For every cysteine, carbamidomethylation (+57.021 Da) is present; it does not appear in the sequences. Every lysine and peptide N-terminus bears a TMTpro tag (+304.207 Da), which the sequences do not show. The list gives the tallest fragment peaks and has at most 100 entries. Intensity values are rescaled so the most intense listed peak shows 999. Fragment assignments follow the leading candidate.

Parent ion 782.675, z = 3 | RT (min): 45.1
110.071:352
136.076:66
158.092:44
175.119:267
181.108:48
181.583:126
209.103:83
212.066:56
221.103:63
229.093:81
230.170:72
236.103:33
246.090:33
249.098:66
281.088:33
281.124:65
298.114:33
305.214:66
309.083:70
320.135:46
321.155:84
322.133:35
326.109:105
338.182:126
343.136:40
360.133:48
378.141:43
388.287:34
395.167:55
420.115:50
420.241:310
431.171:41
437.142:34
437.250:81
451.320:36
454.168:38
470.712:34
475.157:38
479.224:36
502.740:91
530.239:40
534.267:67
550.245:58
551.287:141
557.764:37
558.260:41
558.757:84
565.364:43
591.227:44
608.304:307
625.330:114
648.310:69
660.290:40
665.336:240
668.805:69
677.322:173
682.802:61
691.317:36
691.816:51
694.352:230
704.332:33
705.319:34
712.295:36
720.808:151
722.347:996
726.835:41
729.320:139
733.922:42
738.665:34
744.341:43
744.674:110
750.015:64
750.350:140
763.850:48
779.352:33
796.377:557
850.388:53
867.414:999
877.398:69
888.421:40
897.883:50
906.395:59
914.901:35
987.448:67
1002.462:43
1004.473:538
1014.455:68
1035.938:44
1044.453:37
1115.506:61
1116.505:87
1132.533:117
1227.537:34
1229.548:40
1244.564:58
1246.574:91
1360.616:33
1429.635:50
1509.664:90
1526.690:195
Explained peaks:
110.071 H immonium
136.076 Y immonium
158.092 y1-NH3
175.119 y1
181.108 internal-HA-CO
209.103 internal-HA
229.093 internal-NN
246.090 internal-MN
305.214 cleaved tag
321.155 y2-NH3
338.182 y2
360.133 internal-MNN
420.241 b1
431.171 internal-AMNN
437.250 y3
502.740 y8^2
534.267 y4-NH3
551.287 b2
558.260 y9-NH3^2
608.304 b3
648.310 y5-NH3
665.336 y5
691.317 b10-H3PO4^2
691.816 b10-H3PO4^2 isotope
694.352 a4
704.332 b4-H2O
705.319 b4-NH3
722.347 b4
726.835 b11-H3PO4^2
750.015 precursor-H3PO4^3
750.350 precursor-H3PO4^3 isotope
763.850 y13-H3PO4^2
779.352 y6-NH3
796.377 y6
850.388 y7-NH3
867.414 y7
888.421 b6-H3PO4
906.395 b14-H3PO4^2
914.901 y16-H3PO4^2
987.448 y8-NH3
1002.462 b7-H3PO4
1004.473 y8
1115.506 y9-NH3
1116.505 b8-H3PO4
1132.533 y9
1229.548 y10-NH3
1244.564 b9-H3PO4
1246.574 y10
1360.616 y11
1429.635 y12-H3PO4
1526.690 y13-H3PO4
Matches:
#1 DMGNPS(+79.97)NNQHAMNNVYR (confidence 0.99)
PTMs: phosphorylation on S6
Calculated mass: 2345.0003 Da
Share of listed intensity explained: 72%
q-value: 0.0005
Taxon: Plasmodium falciparum
Order not fixed by the main ion series: P5-S6

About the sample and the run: Taxon: Plasmodium falciparum 3D7. Digest: trypsin. The fragmentation method was HCD, and the measurements were made on Orbitrap Eclipse.